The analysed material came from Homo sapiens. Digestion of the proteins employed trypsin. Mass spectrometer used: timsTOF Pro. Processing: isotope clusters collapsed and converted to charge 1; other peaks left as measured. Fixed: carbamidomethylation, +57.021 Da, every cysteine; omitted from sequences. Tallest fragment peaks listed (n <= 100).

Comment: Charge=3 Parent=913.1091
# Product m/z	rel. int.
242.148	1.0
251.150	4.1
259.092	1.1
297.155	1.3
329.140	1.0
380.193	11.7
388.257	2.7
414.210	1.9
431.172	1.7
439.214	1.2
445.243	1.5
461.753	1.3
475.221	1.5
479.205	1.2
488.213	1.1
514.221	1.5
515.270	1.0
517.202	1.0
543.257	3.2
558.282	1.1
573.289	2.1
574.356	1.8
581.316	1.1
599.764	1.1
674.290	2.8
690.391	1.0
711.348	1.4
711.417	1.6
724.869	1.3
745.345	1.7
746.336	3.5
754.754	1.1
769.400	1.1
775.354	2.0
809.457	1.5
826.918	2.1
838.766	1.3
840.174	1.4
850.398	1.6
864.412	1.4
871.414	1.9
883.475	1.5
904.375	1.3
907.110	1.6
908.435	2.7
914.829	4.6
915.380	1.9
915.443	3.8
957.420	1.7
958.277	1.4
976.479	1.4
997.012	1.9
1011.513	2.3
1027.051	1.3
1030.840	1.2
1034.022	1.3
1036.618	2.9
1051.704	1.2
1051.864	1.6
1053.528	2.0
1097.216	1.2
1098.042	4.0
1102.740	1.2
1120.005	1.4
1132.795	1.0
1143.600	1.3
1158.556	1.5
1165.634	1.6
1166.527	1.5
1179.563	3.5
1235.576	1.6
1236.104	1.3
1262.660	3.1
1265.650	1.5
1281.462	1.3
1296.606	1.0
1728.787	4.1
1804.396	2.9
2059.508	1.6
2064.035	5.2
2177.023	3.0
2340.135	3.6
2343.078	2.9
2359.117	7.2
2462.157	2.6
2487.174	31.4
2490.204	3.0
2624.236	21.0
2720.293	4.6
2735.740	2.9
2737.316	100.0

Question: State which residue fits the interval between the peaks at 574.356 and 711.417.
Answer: Peak-to-peak difference 137.061; matches histidine (H), residue mass 137.059.

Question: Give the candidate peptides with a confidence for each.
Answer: IHEYMATEDLICHLQGDHSVLQK
Chance of being right: 99%

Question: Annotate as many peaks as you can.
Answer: [(388.257, "y3"), (574.356, "y5"), (711.417, "y6"), (883.475, "y8"), (1011.513, "y9"), (711.348, "y12²⁺"), (997.012, "y17²⁺"), (2064.035, "y18"), (1098.042, "y19²⁺"), (1179.563, "y20²⁺"), (2487.174, "y21"), (2624.236, "y22"), (251.150, "b2"), (380.193, "b3"), (543.257, "b4"), (674.290, "b5"), (745.345, "b6"), (488.213, "b8²⁺"), (2177.023, "y19-H2O"), (2340.135, "y20-H2O"), (1235.576, "y21-NH3²⁺"), (957.420, "b8-H2O"), (479.205, "b8-H2O²⁺"), (1166.527, "b20-H2O²⁺"), (907.110, "p-H2O³⁺"), (2737.316, "p")]

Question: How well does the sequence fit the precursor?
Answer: The mass error is +2.0 ppm, as the calculated m/z is 913.1073.

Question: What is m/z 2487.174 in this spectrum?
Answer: At m/z 2487.174 the ion is y21, which denotes the last 21 residues (EYMATEDLICHLQGDHSVLQK), charge 1+.

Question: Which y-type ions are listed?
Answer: y3, y5, y6, y8, y9, y12, y17, y18, y19, y20, y21 and y22.